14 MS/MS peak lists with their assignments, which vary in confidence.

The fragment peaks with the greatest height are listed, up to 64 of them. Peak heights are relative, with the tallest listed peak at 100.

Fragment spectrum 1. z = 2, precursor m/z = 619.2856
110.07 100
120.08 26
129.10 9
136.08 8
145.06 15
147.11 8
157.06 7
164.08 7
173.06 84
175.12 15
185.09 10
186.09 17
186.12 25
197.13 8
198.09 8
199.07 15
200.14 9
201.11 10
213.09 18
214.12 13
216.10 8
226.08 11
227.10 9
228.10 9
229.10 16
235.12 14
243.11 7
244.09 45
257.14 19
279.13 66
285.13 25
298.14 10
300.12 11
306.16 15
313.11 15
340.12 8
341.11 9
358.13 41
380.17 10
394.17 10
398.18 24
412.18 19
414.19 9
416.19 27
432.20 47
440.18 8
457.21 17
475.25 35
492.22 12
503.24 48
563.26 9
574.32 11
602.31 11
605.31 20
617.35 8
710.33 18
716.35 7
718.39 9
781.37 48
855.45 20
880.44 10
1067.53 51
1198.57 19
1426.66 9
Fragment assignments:
* 110.07 = imm. H
* 120.08 = imm. F
* 136.08 = imm. Y
* 145.06 = a2
* 173.06 = b2
* 186.09 = int AN
* 186.12 = int NV-CO
* 214.12 = int NV
* 216.10 = a3
* 226.08 = b3-H2O
* 235.12 = int HP
* 243.11 = int GAN
* 244.09 = b3
* 257.14 = int FH-CO
* 279.13 = y2
* 285.13 = int FH
* 340.12 = b4-H2O
* 341.11 = b4-NH3
* 358.13 = b4
* 398.18 = y3-H2O
* 416.19 = y3
* 432.20 = int FFH
* 440.18 = b5-NH3
* 457.21 = b5
* 503.24 = int AFFH
* 563.26 = y4
* 710.33 = y5
* 781.37 = y6
* 880.44 = y7
Best hit: DGANVAFFHPY
Probability correct: 99%
Lower-ranked matches: none found
Calculated monoisotopic mass: 1236.5564 Da
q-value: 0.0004
Precursor neutral mass: 1236.557 Da
Order taken from the database: D1-G2, P10-Y11

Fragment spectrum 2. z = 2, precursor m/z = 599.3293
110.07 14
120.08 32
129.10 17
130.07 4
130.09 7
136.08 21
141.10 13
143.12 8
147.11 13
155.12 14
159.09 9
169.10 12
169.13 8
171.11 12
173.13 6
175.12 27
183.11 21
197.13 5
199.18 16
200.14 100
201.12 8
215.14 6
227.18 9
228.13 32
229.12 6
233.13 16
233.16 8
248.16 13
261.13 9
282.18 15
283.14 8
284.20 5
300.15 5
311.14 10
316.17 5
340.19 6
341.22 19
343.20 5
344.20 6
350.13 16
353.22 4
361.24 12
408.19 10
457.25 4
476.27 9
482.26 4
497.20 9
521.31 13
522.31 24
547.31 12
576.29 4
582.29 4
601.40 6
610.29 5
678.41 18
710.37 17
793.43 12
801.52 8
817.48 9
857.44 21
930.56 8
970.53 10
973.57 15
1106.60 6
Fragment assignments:
* 120.08 = imm. F
* 129.10 = y1-H2O
* 130.09 = y1-NH3
* 136.08 = imm. Y
* 147.11 = y1
* 200.14 = a2
* 228.13 = b2
* 248.16 = y2
* 300.15 = int ADL
* 341.22 = b3
* 350.13 = int YAD
* 361.24 = y3
* 476.27 = y4
* 497.20 = int FYAD
* 547.31 = y5
* 710.37 = y6
* 857.44 = y7
* 970.53 = y8
Best hit: NLLFYADLTK
Probability correct: 99%
Lower-ranked matches: none found
Calculated monoisotopic mass: 1196.6441 Da
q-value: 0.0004
Precursor neutral mass: 1196.644 Da
Order taken from the database: N1-L2

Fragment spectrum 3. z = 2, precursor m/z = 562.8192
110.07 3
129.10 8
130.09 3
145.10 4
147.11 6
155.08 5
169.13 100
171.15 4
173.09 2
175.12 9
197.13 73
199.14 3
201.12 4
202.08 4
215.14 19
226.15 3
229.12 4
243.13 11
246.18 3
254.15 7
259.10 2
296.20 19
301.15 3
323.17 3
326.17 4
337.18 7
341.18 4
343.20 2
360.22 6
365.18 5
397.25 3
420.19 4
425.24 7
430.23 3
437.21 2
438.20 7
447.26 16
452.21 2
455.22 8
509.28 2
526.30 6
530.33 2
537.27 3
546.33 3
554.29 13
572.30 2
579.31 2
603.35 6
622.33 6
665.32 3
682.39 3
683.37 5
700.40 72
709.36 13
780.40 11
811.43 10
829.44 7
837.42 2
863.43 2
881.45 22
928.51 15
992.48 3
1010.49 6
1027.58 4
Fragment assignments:
* 129.10 = y1-H2O
* 130.09 = y1-NH3
* 147.11 = y1
* 155.08 = int PG
* 169.13 = a2
* 171.15 = int VV-CO
* 197.13 = b2
* 199.14 = int VV
* 201.12 = int VE-CO
* 202.08 = int SN
* 229.12 = int VE
* 246.18 = y2
* 254.15 = int PGV
* 296.20 = b3
* 301.15 = int VSN
* 326.17 = int VEP
* 341.18 = int PGVS
* 343.20 = y3-NH3
* 360.22 = y3
* 397.25 = a4
* 425.24 = b4
* 430.23 = y4-NH3
* 447.26 = y4
* 455.22 = int PGVSN
* 546.33 = y5
* 554.29 = int PGVSNV
* 579.31 = b6
* 603.35 = y6
* 682.39 = y7-H2O
* 683.37 = y7-NH3
* 700.40 = y7
* 811.43 = y8-H2O
* 829.44 = y8
* 928.51 = y9
* 1027.58 = y10
Best hit: PVVEPGVSNVK
Probability correct: 99%
Lower-ranked matches: none found
Calculated monoisotopic mass: 1123.6237 Da
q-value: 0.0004
Precursor neutral mass: 1123.624 Da
Order taken from the database: none

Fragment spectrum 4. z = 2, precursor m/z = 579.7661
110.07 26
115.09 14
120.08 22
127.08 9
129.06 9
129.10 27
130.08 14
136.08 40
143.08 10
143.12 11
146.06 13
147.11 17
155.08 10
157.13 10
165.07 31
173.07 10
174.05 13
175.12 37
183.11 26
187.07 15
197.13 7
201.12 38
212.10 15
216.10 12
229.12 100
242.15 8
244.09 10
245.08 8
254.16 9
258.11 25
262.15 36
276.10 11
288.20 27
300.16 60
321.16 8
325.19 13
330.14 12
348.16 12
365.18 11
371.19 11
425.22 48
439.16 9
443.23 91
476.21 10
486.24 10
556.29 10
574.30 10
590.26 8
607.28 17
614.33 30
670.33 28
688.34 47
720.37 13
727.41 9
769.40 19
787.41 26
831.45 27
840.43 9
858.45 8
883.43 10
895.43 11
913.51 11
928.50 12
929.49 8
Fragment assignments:
* 129.10 = y1-H2O
* 130.08 = y1-NH3
* 136.08 = imm. Y
* 147.11 = y1
* 212.10 = b2-CH4SO
* 276.10 = b2
* 348.16 = y2-NH3
* 365.18 = y2
* 439.16 = b3
* 476.21 = y3-NH3
* 590.26 = y4-NH3
* 607.28 = y4
* 720.37 = y5
* 883.43 = y6
Best hit: M(ox)QYLNQW(diox)K
Probability correct: 40%
Lower-ranked matches: none found
Precursor neutral mass: 1157.518 Da

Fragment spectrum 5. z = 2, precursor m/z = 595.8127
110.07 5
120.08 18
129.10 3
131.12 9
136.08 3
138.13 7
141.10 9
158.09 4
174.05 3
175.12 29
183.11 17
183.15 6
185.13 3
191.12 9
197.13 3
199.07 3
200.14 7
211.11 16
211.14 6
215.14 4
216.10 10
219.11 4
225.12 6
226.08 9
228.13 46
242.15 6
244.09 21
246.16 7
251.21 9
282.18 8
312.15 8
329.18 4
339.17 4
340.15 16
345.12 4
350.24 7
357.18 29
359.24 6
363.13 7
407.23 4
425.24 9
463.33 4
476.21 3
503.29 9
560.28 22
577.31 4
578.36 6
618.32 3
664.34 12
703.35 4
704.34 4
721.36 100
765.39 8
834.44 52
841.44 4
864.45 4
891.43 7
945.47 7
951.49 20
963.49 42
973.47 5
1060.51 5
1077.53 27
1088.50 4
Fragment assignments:
* 158.09 = y1-NH3
* 175.12 = y1
* 185.13 = int LA
* 200.14 = a2
* 211.11 = b2-NH3
* 216.10 = int NE-CO
* 226.08 = int NE-H2O
* 228.13 = b2
* 244.09 = int NE
* 246.16 = y2
* 329.18 = a3
* 339.17 = b3-H2O
* 340.15 = b3-NH3
* 345.12 = int GSW(diox)-H2O
* 357.18 = b3
* 359.24 = y3
* 363.13 = int GSW(diox)
* 476.21 = int LGSW(diox)
* 560.28 = y4-NH3
* 577.31 = y4
* 664.34 = y5
* 703.35 = y6-H2O
* 704.34 = y6-NH3
* 721.36 = y6
* 834.44 = y7
* 963.49 = y8
* 1060.51 = y9-NH3
* 1077.53 = y9
Best hit: INELGSW(diox)LAR
Probability correct: 90%
Lower-ranked matches: none found
Calculated monoisotopic mass: 1189.6091 Da
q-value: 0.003
From protein: ATP synthase subunit f, mitochondrial (LOC118281783, A0A2H1X381)
Precursor neutral mass: 1189.611 Da
Order taken from the database: none

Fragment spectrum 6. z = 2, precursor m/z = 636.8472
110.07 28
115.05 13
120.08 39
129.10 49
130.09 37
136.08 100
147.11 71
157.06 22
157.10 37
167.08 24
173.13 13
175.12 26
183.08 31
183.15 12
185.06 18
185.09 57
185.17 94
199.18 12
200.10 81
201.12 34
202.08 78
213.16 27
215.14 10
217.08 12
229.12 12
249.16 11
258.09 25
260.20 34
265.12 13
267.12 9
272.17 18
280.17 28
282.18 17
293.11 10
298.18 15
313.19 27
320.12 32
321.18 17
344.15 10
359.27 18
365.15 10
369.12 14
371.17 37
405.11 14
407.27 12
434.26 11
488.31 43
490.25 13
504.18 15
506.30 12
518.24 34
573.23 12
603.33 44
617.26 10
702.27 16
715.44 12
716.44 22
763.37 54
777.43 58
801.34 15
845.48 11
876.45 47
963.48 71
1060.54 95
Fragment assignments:
* 129.10 = y1-H2O
* 130.09 = y1-NH3
* 147.11 = y1
* 185.17 = a2
* 213.16 = b2
* 260.20 = y2
* 280.17 = int LPS-H2O
* 298.18 = int LPS
* 344.15 = int N(deam)EV
* 359.27 = y3
* 405.11 = int C(cam)N(deam)E
* 488.31 = y4
* 504.18 = int C(cam)N(deam)EV
* 573.23 = int PSIC(cam)N(deam)
* 603.33 = y5
* 702.27 = int PSIC(cam)N(deam)E
* 763.37 = y6
* 876.45 = y7
* 963.48 = y8
* 1060.54 = y9
Best hit: VLPSIC(cam)N(deam)EVLK
Probability correct: 99%
Lower-ranked matches: none found
Calculated monoisotopic mass: 1271.6795 Da
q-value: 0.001
Precursor neutral mass: 1271.680 Da
Order taken from the database: V1-L2

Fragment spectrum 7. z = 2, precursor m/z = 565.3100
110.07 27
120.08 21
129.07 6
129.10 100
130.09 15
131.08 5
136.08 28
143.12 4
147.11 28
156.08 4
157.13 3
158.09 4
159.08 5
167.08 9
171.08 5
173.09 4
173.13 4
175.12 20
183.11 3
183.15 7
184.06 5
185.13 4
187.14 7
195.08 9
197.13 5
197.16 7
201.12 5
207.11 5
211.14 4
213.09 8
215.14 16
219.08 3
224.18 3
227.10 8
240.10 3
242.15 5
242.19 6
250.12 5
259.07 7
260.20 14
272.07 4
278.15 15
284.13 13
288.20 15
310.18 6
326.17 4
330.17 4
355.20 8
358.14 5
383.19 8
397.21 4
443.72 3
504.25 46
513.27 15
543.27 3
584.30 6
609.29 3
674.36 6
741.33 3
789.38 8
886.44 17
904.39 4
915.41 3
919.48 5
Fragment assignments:
* 129.10 = y1-H2O
* 130.09 = y1-NH3
* 147.11 = y1
* 224.18 = b2-H2O
* 242.19 = b2
* 278.15 = y2
* 284.13 = int PDA
* 326.17 = int IPD
* 358.14 = int PEM
* 383.19 = int PDAV
* 397.21 = int IPDA
* 443.72 = y8(2+)
* 504.25 = y4
* 609.29 = int PDAVPE
* 674.36 = y6
* 789.38 = y7
* 886.44 = y8
Best hit: KIPDAVPEMK with an M+2 precursor
Probability correct: 90%
Lower-ranked matches: none found
Calculated monoisotopic mass: 1126.6056 Da
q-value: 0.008
Precursor neutral mass: 1128.605 Da (M+2 peak)
Order taken from the database: K1-I2, A5-V6, P7-E8

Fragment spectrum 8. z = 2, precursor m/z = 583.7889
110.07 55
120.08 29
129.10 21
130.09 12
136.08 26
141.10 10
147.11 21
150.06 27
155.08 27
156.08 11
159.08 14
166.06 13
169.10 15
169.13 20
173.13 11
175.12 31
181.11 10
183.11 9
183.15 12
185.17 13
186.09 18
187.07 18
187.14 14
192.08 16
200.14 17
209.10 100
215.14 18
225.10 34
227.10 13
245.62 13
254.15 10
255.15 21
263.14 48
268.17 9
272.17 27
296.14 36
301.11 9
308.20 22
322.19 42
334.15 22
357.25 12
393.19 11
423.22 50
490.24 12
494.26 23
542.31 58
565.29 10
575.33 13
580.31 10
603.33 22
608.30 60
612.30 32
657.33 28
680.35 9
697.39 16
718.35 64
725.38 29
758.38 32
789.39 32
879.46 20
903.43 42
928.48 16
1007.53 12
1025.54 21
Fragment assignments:
* 110.07 = imm. H
* 150.06 = y1
* 225.10 = b2
* 245.62 = b5(2+)
* 263.14 = y2
* 296.14 = b3
* 301.11 = int DAN
* 308.20 = int PPI
* 393.19 = b4
* 423.22 = int PPID
* 490.24 = b5
* 494.26 = int PPIDA
* 575.33 = a6
* 603.33 = b6
* 608.30 = int PPIDAN
* 718.35 = b7
* 789.39 = b8
* 903.43 = b9
Best hit: SHAPPIDANLM with an M+1 precursor
Probability correct: 99%
Lower-ranked matches: none found
Calculated monoisotopic mass: 1164.5597 Da
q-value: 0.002
Precursor neutral mass: 1165.563 Da (M+1 peak)
Order taken from the database: S1-H2

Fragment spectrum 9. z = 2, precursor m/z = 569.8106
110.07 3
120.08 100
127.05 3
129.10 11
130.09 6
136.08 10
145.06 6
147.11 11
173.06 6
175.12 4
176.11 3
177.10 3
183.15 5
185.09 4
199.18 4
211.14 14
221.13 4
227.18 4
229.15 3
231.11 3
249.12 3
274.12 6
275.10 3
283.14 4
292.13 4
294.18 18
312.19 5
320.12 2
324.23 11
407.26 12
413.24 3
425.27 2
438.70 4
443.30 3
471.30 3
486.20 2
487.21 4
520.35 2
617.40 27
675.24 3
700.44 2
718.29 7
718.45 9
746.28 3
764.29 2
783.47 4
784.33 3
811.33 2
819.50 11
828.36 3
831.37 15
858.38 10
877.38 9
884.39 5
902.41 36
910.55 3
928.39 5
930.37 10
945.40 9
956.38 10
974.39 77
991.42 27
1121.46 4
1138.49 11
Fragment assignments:
* 120.08 = imm. F
* 129.10 = y1-H2O
* 130.09 = y1-NH3
* 145.06 = a2
* 147.11 = y1
* 173.06 = b2
* 292.13 = a3
* 294.18 = y2
* 312.19 = int TPL
* 320.12 = b3
* 324.23 = int PLL
* 407.26 = y3
* 413.24 = int TTPL
* 425.27 = int TPLL
* 471.30 = int PLLF
* 520.35 = y4
* 617.40 = y5
* 700.44 = y6-H2O
* 718.45 = y6
* 819.50 = y7
Best hit: N(deam)GFTTPLLFK
Probability correct: 98%
Lower-ranked matches: none found
Calculated monoisotopic mass: 1137.6070 Da
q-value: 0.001
Precursor neutral mass: 1137.607 Da
Order taken from the database: N1-G2

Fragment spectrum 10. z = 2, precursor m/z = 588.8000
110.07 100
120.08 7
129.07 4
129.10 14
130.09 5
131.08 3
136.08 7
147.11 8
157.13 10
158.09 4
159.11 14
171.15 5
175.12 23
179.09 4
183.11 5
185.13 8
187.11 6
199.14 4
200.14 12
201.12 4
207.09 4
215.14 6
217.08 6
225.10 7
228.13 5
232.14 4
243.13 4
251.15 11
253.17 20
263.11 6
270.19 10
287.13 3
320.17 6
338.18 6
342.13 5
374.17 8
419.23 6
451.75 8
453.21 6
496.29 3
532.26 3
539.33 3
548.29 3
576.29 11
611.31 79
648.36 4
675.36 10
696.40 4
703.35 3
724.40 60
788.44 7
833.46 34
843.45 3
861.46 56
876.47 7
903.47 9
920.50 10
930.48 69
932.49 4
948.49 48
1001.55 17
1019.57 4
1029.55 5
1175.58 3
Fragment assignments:
* 129.07 = b2
* 158.09 = y1-NH3
* 175.12 = y1
* 232.14 = y2
* 338.18 = y6(2+)
* 576.29 = y5
* 675.36 = y6
* 788.44 = y7
* 932.49 = y9
* 1175.58 = p
Best hit: GAN(deam)GSLVTWGGR with an M+1 precursor
Probability correct: 50%
Lower-ranked matches: GANGSLVTWGGR with an M+2 precursor (confidence 10%)
Precursor neutral mass: 1175.585 Da (M+1 peak)

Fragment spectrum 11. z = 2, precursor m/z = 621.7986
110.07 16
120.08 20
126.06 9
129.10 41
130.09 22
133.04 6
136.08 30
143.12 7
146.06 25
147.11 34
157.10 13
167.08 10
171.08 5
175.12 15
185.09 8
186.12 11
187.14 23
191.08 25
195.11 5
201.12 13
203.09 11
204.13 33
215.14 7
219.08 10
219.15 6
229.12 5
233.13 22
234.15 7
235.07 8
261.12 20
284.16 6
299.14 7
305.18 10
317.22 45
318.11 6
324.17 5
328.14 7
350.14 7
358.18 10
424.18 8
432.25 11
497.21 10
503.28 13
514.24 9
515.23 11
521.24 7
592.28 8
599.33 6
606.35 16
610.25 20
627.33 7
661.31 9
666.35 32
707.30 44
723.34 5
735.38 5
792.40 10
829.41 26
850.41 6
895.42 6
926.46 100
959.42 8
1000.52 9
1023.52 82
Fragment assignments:
* 129.10 = y1-H2O
* 130.09 = y1-NH3
* 136.08 = imm. Y
* 147.11 = y1
* 157.10 = int SP-CO
* 167.08 = int SP-H2O
* 185.09 = int SP
* 186.12 = y2-H2O
* 191.08 = a2
* 195.11 = int PP
* 201.12 = int DL-CO
* 204.13 = y2
* 219.08 = b2
* 229.12 = int DL
* 233.13 = int PY-CO
* 261.12 = int PY
* 317.22 = y3
* 350.14 = int YAD
* 358.18 = int PPY
* 432.25 = y4
* 503.28 = y5
* 521.24 = int PPYY
* 592.28 = int PPYYA
* 610.25 = int PYYAD
* 666.35 = y6
* 707.30 = int PPYYAD
* 723.34 = int PYYADL
* 829.41 = y7
* 926.46 = y8
* 1023.52 = y9
Best hit: MSPPYYADLGK with an M+1 precursor
Probability correct: 99%
Lower-ranked matches: none found
Calculated monoisotopic mass: 1240.5798 Da
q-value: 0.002
Precursor neutral mass: 1241.583 Da (M+1 peak)
Order taken from the database: M1-S2

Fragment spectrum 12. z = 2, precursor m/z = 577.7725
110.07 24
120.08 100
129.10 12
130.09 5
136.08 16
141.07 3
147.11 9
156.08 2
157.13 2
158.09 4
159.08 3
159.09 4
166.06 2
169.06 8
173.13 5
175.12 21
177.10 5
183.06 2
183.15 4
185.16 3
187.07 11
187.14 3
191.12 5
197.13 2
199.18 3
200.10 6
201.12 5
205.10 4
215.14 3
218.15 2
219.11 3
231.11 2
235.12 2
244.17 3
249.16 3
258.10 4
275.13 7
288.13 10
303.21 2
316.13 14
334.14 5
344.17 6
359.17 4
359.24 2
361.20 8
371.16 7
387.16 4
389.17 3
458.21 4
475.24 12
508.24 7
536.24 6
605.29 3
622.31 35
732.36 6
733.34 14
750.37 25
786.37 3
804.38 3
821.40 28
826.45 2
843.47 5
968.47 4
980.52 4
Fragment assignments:
* 120.08 = imm. F
* 158.09 = y1-NH3
* 159.08 = a2
* 159.09 = imm. W
* 169.06 = b2-H2O
* 175.12 = y1
* 177.10 = int GF-CO
* 187.07 = b2
* 191.12 = int FA-CO
* 200.10 = int AQ
* 205.10 = int GF
* 219.11 = int FA
* 316.13 = b3-H2O
* 334.14 = b3
* 344.17 = y2-NH3
* 361.20 = y2
* 387.16 = b4-H2O
* 458.21 = y3-NH3
* 475.24 = y3
* 605.29 = y4-NH3
* 622.31 = y4
* 733.34 = y5-NH3
* 750.37 = y5
* 804.38 = y6-NH3
* 821.40 = y6
* 968.47 = y7
Best hit: EGFAQFNWR
Probability correct: 99%
Lower-ranked matches: none found
Calculated monoisotopic mass: 1153.5305 Da
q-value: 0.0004
Precursor neutral mass: 1153.530 Da
Order taken from the database: E1-G2

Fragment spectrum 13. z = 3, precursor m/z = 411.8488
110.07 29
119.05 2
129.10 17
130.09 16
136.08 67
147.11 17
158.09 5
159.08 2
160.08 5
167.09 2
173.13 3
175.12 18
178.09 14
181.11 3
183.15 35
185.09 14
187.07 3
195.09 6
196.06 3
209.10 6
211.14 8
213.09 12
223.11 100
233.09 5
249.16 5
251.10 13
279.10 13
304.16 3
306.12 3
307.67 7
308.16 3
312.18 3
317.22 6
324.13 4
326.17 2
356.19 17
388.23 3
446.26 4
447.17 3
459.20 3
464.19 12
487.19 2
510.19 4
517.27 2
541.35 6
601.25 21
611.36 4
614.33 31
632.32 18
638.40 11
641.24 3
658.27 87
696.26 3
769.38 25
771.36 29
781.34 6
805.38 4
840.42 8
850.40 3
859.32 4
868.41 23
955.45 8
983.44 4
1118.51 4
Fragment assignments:
* 110.07 = imm. H
* 136.08 = imm. Y
* 158.09 = y1-NH3
* 167.09 = int GH-CO
* 175.12 = y1
* 183.15 = int PI-CO
* 185.09 = int DP-CO
* 195.09 = int GH
* 211.14 = int PI
* 213.09 = int DP
* 223.11 = a2
* 233.09 = b2-H2O
* 251.10 = b2
* 279.10 = int YD
* 304.16 = y2
* 326.17 = int DPI
* 447.17 = y3-NH3
* 464.19 = y3
* 601.25 = y4
* 641.24 = y5-NH3
* 658.27 = y5
* 771.36 = y6
* 850.40 = y7-H2O
* 868.41 = y7
* 983.44 = y8
Best hit: SYDPIGHC(cam)ER
Probability correct: 99%
Lower-ranked matches: none found
Calculated monoisotopic mass: 1232.5244 Da
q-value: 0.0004
Precursor neutral mass: 1232.525 Da
Order taken from the database: S1-Y2

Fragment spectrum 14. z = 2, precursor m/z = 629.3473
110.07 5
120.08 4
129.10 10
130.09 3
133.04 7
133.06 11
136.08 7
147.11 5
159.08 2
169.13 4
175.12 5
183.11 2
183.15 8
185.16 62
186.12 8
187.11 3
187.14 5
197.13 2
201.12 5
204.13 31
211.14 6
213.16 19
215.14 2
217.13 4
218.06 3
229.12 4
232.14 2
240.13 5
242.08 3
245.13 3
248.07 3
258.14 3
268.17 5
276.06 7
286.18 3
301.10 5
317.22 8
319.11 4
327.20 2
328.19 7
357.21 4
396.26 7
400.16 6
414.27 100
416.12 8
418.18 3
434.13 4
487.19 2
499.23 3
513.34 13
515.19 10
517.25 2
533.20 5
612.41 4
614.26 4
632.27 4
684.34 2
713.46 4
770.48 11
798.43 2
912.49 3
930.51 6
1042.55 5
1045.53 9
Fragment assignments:
* 129.10 = y1-H2O
* 130.09 = y1-NH3
* 133.04 = imm. C(cam)
* 147.11 = y1
* 159.08 = int GT
* 169.13 = int VP-CO
* 183.11 = int TV-H2O
* 183.15 = int PL-CO
* 185.16 = a2
* 186.12 = y2-H2O
* 187.11 = y2-NH3
* 197.13 = int VP
* 201.12 = int TV
* 204.13 = y2
* 211.14 = int PL
* 213.16 = b2
* 218.06 = int C(cam)G
* 229.12 = int LD
* 240.13 = int GTV-H2O
* 248.07 = int DC(cam)-CO
* 258.14 = int GTV
* 268.17 = int PLG
* 276.06 = int DC(cam)
* 301.10 = int C(cam)GT-H2O
* 317.22 = y3
* 319.11 = int C(cam)GT
* 328.19 = b3
* 357.21 = int GTVV
* 396.26 = y4-H2O
* 414.27 = y4
* 418.18 = int C(cam)GTV
* 434.13 = int DC(cam)GT
* 513.34 = y5
* 612.41 = y6
* 713.46 = y7
* 770.48 = y8
* 912.49 = y9-H2O
* 930.51 = y9
* 1045.53 = y10
Best hit: VLDC(cam)GTVVPLGK
Probability correct: 99%
Lower-ranked matches: none found
Calculated monoisotopic mass: 1256.6799 Da
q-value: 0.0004
Precursor neutral mass: 1256.680 Da
Order taken from the database: V1-L2

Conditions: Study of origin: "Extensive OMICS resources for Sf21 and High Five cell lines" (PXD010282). Species in the dataset: Spodoptera frugiperda and Trichoplusia ni. Cleaved with trypsin. Peaks come from MaxQuant's processed lists, in which most multiply charged fragments are given as 1+.